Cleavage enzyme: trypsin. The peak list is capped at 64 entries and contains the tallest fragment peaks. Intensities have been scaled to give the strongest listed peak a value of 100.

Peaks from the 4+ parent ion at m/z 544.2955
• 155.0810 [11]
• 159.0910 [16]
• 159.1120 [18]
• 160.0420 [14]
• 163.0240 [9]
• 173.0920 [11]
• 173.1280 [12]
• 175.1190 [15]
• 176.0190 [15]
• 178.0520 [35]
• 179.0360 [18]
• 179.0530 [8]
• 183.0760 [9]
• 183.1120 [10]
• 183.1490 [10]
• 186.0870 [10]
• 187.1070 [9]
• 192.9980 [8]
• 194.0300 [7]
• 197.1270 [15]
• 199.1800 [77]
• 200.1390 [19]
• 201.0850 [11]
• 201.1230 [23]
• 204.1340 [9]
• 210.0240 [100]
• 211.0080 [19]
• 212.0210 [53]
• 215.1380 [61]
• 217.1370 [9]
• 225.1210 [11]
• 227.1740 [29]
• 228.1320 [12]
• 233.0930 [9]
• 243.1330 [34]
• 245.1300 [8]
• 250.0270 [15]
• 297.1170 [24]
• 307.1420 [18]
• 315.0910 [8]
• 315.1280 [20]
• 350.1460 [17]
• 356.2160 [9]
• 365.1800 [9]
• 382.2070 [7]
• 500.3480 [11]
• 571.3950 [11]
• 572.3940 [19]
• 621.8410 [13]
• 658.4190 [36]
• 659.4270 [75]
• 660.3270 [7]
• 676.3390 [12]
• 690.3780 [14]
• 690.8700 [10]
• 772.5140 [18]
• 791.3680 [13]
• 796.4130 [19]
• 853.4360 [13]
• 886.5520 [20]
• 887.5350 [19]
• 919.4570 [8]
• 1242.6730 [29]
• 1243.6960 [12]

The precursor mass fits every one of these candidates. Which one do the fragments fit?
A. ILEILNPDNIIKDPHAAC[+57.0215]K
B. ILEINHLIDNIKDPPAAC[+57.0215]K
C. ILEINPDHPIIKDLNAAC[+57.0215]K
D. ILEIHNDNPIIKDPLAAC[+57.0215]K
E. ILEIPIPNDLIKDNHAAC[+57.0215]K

C. Matched b and y ions: 4 for A, 5 for B, 11 for C, 4 for D and 4 for E.

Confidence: very strong, 99%
Peak identities:
* 199.1800 = a2
* 1242.6730 = y11
* 227.1740 = b2
* 796.4130 = y14++
* 307.1420 = y2
* 350.1460 = internal-PDH
* 690.3780 = y12++
* 853.4360 = y15++
* 621.8410 = y11++
* 791.3680 = y7
* 676.3390 = y6
* 356.2160 = b3
* 919.4570 = y8